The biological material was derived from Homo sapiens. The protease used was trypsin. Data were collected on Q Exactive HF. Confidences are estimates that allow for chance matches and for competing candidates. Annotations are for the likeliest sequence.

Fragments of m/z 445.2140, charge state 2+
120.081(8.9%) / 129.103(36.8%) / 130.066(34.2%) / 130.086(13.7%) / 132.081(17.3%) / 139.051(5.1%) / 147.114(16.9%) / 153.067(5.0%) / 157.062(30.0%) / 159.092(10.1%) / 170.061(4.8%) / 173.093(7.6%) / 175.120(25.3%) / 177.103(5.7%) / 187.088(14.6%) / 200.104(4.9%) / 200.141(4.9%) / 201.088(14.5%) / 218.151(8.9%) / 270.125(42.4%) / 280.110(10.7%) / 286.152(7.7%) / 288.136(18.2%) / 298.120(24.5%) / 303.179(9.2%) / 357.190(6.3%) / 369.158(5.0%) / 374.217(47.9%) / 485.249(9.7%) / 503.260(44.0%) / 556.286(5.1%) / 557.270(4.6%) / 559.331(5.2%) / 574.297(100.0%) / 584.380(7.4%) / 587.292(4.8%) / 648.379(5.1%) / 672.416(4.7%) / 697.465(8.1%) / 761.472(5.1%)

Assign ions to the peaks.
175.120: y(1) +R
303.179: y(2) +Q
374.217: y(3) +A
503.260: y(4) +E
574.297: y(5) +A
286.152: y(2)-17
357.190: y(3)-17
485.249: y(4)-18
556.286: y(5)-18
557.270: y(5)-17
298.120: b(2)-18
369.158: b(3)-18
288.136: a(2)
173.093: int AE-28
200.104: int AQ
201.088: int AE
159.092: immonium W

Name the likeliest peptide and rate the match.
EWAEAQR, probability 99%

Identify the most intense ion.
m/z 574.297 is labelled y(5), which refers to the last 5 residues (AEAQR), charge 1+.